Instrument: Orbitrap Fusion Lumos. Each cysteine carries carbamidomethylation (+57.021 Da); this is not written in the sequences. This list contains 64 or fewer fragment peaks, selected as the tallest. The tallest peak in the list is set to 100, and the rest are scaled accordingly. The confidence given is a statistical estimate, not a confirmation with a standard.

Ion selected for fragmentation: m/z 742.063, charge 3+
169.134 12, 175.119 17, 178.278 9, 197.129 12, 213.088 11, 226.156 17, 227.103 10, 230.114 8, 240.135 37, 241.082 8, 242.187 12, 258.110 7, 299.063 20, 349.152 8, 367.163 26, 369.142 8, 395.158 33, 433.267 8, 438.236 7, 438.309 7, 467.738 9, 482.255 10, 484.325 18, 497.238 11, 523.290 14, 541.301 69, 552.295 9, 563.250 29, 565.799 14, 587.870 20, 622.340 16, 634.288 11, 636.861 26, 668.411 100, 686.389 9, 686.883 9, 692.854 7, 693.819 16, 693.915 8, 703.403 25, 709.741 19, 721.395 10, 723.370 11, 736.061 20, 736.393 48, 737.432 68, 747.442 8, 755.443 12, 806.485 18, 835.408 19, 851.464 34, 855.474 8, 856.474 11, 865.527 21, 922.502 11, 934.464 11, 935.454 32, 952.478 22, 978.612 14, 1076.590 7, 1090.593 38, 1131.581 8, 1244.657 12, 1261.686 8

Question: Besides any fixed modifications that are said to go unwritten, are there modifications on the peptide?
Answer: Yes. To report: phosphorylation on S13.

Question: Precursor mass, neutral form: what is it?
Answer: 2223.167 Da [(m/z − 1.00728) × 3].

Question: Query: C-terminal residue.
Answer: R, arginine.

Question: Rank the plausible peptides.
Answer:
- QEEKPKPDPVLKS[Phospho]PSPVLR (very strong, 98%)

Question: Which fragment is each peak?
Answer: {"175.119": "y1 +R", "484.325": "y4 +PVL", "668.411": "y6 +PS", "835.408": "y7 +S[Phospho]", "482.255": "y8²⁺ +K", "1076.590": "y9 +L", "636.861": "y11²⁺ +PV", "855.474": "y15²⁺", "258.110": "b2 +QE", "952.478": "b8", "1261.686": "b11 +PVL", "737.432": "y7-H3PO4", "865.527": "y8-H3PO4", "433.267": "y8-H3PO4²⁺", "978.612": "y9-H3PO4", "587.870": "y11-H3PO4²⁺", "693.915": "y13-H3PO4²⁺", "806.485": "y15-H3PO4²⁺", "241.082": "b2-NH3", "369.142": "b3-H2O", "497.238": "b4-H2O", "723.370": "b6-NH3", "934.464": "b8-H2O", "935.454": "b8-NH3", "467.738": "b8-H2O²⁺", "1131.581": "b10-NH3", "565.799": "b10-H2O²⁺", "1244.657": "b11-NH3", "622.340": "b11-H2O²⁺", "686.389": "b12-H2O²⁺", "686.883": "b12-NH3²⁺", "230.114": "a2", "736.061": "precursor-H2O³⁺", "736.393": "precursor-NH3³⁺", "169.134": "PV-CO internal", "197.129": "PV internal", "213.088": "PD internal", "226.156": "KP internal", "242.187": "LK internal", "438.236": "PKPD internal", "438.309": "PVLK internal"}